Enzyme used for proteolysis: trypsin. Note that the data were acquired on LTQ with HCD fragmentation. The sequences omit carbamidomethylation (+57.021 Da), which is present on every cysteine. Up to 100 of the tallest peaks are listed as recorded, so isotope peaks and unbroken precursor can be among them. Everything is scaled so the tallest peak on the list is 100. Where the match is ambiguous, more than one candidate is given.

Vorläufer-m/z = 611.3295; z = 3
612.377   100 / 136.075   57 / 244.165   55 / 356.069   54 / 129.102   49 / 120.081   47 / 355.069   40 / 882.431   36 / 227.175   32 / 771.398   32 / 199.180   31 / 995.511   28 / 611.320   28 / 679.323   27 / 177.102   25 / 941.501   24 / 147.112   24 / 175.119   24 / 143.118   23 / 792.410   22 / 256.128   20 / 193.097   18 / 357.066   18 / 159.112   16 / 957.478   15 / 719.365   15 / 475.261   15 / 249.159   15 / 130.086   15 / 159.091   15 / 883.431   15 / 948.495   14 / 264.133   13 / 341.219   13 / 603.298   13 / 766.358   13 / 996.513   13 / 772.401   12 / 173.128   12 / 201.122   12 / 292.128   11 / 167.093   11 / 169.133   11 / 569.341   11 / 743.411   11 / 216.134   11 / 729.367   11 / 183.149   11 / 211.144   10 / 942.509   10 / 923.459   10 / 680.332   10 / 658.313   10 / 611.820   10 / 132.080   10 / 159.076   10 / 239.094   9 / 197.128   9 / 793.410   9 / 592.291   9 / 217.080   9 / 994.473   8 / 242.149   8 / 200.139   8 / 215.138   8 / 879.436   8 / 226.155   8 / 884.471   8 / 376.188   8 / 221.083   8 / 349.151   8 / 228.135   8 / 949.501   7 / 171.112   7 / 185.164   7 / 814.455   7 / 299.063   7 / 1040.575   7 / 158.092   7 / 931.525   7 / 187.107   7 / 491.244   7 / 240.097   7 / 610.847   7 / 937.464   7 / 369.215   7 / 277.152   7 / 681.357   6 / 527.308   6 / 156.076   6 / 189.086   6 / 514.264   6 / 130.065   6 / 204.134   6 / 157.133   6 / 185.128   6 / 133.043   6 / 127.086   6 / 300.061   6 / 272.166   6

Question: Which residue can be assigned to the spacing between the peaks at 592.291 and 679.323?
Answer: The spacing comes out at 87.032. That corresponds to serine (S), residue mass 87.032.

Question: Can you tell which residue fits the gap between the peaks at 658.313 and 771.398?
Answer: Spacing 113.085 -> leucine or isoleucine (L/I), residue mass 113.084.

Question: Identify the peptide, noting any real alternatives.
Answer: LREDGSLIGVLSTEQSK - 99%

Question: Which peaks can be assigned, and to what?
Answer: 127.086 b2-NH3^2+, 129.102 y1-H2O, 130.086 y1-NH3, 147.112 y1, 216.134 y2-H2O, 491.244 y4, 514.264 b4, 592.291 y5, 658.313 b6, 679.323 y6, 680.332 y6 isotope, 771.398 b7, 772.401 b7 isotope, 792.410 y7, 793.410 y7 isotope, 941.501 b9, 942.509 b9 isotope, 948.495 y9, 949.501 y9 isotope, 1040.575 b10

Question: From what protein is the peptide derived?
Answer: Carbamoyl phosphate synthase small chain, chloroplastic (CARA, Q9LVW7), residues 175 to 191; it is shared, with other genes numbering 3.

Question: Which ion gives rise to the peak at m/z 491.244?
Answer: The signal at m/z 491.244 is annotated y4: the last 4 residues (EQSK), charge 1+.